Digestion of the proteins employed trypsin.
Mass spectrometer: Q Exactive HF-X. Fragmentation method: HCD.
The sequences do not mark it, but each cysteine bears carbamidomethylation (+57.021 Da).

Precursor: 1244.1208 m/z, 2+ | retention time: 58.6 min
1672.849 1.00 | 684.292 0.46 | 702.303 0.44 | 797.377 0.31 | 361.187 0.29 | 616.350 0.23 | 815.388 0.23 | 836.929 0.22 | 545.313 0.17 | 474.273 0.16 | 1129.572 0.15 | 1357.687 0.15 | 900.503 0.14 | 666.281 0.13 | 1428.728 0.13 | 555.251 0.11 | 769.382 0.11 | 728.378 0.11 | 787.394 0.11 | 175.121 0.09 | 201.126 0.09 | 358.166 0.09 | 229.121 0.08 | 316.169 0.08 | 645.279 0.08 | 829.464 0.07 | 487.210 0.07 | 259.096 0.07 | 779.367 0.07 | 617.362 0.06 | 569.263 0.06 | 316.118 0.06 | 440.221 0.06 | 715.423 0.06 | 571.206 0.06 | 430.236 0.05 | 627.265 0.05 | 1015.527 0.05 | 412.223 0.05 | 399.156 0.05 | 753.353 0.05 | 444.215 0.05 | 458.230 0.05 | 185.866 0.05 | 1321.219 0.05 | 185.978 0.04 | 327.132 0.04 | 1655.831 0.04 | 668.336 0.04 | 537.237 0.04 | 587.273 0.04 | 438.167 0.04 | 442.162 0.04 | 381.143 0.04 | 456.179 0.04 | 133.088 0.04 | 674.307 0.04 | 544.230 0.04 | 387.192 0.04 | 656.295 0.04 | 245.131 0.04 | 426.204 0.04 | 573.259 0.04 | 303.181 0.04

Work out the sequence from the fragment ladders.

Precursor m/z = 1244.1208, charge = 2+, neutral mass = 2486.227 Da.

For the y series, read from the C-terminus and start from water plus a proton (19.018):
y1 175.121: +156.103 = R
y? 361.187: +186.066 = a gap that fits W, or A + D, or E + G (order open)
y? 474.273: +113.086 = L/I
y? 545.313: +71.040 = A
y? 616.350: +71.037 = A
y? 715.423: +99.073 = V
y? 829.464: +114.041 = N
y? 900.503: +71.039 = A
y? 1015.527: +115.024 = D
y? 1129.572: +114.045 = N
y? 1357.687: +228.115 = a gap that fits D + L/I, or E + V (order open)
y? 1428.728: +71.041 = A
y? 1672.849: +244.121 = a gap that fits F + P, or L/I + M (order open)
Difference between MH+ and the last y ion: 814.39 = an unresolved gap

Here is the b series, read from the N-terminus and starting from a proton (1.007):
b2 229.121: +228.114 = a gap that fits D + L/I, or E + V (order open)
b3 358.166: +129.045 = E
b4 487.210: +129.044 = E
b5 544.230: +57.020 = G
b6 645.279: +101.049 = T
b7 702.303: +57.024 = G
b8 815.388: +113.085 = L/I

Together the steps give {228.114}EEGTGL{244.121}A{228.115}NDANVAAL{186.066}R, with each open stretch written as its mass. Mass does not tell L from I, so L stands for either.

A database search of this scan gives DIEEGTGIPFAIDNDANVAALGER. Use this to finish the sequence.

Gap 228.114 -> DI (228.111)
Gap 244.121 -> PF (244.121)
Gap 228.115 -> ID (228.111)
Gap 186.066 -> GE (186.064)
Total: 2486.193 Da calculated, 2486.227 Da from the precursor.

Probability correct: 0.99
Ion assignments:
  175.121 y_1
  201.126 a_2
  229.121 b_2
  245.131 int PF
  259.096 int EE
  316.118 int EEG
  316.169 int PFA
  358.166 b_3
  361.187 y_3
  474.273 y_4
  487.210 b_4
  544.230 b_5
  545.313 y_5
  616.350 y_6
  627.265 b_6-H2O
  645.279 b_6
  674.307 a_7
  684.292 b_7-H2O
  702.303 b_7
  715.423 y_7
  787.394 a_8
  797.377 b_8-H2O
  815.388 b_8
  829.464 y_8
  836.929 y_16++
  900.503 y_9
  1015.527 y_10
  1129.572 y_11
  1357.687 y_13
  1428.728 y_14
  1655.831 y_16-NH3
  1672.849 y_16